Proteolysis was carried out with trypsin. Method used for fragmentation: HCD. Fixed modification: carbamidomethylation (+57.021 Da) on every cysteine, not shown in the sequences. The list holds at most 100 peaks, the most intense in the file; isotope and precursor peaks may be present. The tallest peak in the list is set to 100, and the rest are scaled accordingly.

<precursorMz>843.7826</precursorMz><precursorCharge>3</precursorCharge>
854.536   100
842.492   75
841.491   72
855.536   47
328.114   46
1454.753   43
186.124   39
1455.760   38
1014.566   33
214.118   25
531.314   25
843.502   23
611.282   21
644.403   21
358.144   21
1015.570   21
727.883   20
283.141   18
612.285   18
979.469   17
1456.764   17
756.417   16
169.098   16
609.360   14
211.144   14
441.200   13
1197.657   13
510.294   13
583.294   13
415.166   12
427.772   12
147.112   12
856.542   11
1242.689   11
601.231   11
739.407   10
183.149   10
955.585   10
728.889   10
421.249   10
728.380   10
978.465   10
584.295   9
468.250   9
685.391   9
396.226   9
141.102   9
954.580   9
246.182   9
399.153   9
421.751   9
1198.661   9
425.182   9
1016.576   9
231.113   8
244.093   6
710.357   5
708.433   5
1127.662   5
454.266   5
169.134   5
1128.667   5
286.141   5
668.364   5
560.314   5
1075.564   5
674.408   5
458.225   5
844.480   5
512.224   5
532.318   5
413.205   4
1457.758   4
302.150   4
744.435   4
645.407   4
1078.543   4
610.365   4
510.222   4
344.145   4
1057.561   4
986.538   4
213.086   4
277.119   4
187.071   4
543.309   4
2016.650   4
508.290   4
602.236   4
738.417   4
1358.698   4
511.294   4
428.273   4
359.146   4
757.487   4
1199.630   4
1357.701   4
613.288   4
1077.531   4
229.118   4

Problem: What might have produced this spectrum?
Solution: NVSLTGLAFTAPDDLCPLLGEVVK (confident)

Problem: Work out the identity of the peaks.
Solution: 147.11 y1 | 246.18 y2 | 531.31 y5 | 644.40 y6 | 757.49 y7 | 854.54 y8 | 427.77 y8^2+ | 1014.57 y9 | 1127.66 y10 | 1242.69 y11 | 1357.70 y12 | 1454.75 y13 | 727.88 y13^2+ | 214.12 b2 | 685.39 b7 | 756.42 b8 | 1075.56 b11 | 1199.63 y23-17^2+ | 283.14 b3-18 | 396.23 b4-18 | 668.36 b7-17 | 738.42 b8-18 | 739.41 b8-17 | 986.54 b10-18 | 1057.56 b11-18 | 186.12 a2 | 141.10 int AP-28 | 169.10 int AP | 183.15 int PL-28 | 187.07 int GE | 211.14 int PL | 213.09 int PD | 229.12 int DL | 286.14 int GEV | 328.11 int PDD | 344.15 int DDL | 399.15 int APDD | 441.20 int PDDL | 510.29 int PLLGE | 601.23 int PDDLC | 609.36 int PLLGEV | 428.27 y8^2+ iso1 | 511.29 int PLLGE iso1 | 532.32 y5 iso1 | 602.24 int PDDLC iso1 | 610.37 int PLLGEV iso1 | 645.41 y6 iso1 | 728.38 y13^2+ iso1 | 855.54 y8 iso1 | 856.54 y8 iso2 | 1015.57 y9 iso1 | 1016.58 y9 iso2 | 1128.67 y10 iso1 | 1358.70 y12 iso1 | 1455.76 y13 iso1 | 1456.76 y13 iso2 | 1457.76 y13 iso3

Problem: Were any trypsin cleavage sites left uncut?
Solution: It has none.

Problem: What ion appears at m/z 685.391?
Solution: Peak m/z 685.391 -> b7: the first 7 residues (NVSLTGL), charge 1+.

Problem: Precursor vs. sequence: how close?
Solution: The theoretical value, m/z 843.7805, yields a relative error of +2.5 ppm.

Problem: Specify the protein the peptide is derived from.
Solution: PilZ domain-containing protein (B9G79_13565, A0A1Z3NAK9, Bdellovibrio bacteriovorus), residues 42 to 65 (not unique: other genes encoding it, 2).